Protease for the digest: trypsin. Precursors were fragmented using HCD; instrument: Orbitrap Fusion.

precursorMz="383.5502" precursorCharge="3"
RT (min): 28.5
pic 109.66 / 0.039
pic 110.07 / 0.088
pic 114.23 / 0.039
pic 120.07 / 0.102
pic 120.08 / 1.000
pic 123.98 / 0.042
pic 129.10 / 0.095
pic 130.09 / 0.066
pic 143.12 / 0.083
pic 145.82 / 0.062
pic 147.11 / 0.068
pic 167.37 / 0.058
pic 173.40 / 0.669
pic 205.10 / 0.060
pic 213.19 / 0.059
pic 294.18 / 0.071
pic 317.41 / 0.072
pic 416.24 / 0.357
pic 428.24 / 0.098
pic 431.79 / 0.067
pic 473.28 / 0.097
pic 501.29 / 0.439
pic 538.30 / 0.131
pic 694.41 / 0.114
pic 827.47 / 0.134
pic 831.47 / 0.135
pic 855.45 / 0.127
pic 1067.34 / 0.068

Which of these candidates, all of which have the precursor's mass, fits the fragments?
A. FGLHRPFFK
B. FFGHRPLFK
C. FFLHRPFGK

FGLHRPFFK, listed as A. Compare the matched b and y ions: 10 for A, 5 for B and 2 for C.

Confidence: confident, 99%
Fragment matches:
m/z 147.11: y1
m/z 294.18: y2
m/z 538.30: y4
m/z 694.41: y5
m/z 831.47: y6
m/z 416.24: y6++
m/z 501.29: y8++
m/z 205.10: b2
m/z 855.45: b7
m/z 428.24: b7++
m/z 129.10: y1-H2O
m/z 130.09: y1-NH3
m/z 827.47: a7
m/z 110.07: H immonium
m/z 120.08: F immonium